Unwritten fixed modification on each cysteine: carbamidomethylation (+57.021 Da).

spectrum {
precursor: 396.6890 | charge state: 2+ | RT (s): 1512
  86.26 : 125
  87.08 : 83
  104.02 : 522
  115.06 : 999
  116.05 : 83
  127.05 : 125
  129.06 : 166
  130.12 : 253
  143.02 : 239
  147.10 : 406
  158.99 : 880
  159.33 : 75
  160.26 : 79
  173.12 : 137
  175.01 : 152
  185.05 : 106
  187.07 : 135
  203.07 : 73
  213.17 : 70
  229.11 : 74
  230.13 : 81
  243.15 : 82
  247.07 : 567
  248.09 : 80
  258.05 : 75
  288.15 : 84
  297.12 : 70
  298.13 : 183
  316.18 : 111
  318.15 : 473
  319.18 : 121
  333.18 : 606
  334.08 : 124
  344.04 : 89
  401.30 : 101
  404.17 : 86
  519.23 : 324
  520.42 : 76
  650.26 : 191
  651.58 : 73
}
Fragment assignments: y1 +K (147.10) | y2 +W (333.18) | y3 +A (404.17) | y4 +D (519.23) | y5 +M (650.26) | b2 +AA (143.02) | y1-H2O (129.06) | y1-NH3 (130.12) | y2-NH3 (316.18) | a2 (115.06) | imm M (104.02) | imm W (158.99) | y4 iso1 (520.42)
Leading candidate: AAMDAWK
Probability: 98%
Chemical formula: C35H53N9O10S
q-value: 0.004
Protein's organism: Chlamydomonas reinhardtii
Order taken from the database: none

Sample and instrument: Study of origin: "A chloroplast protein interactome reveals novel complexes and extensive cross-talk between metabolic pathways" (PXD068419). The sample originates from Chlamydomonas reinhardtii. Experimental condition: material: cells; genotype: expressing Venus-3xFLAG-tagged chloroplast protein; treatment: anti-FLAG affinity purification; medium: TP medium, air bubbling, 150 umol photons m-2 s-1 light; extract: FLAG pull-down eluate, in-gel tryptic digest. Proteins were proteolysed with trypsin. The mass spectrometer was Orbitrap Fusion Lumos. Fragment tolerance: 0.5 m/z.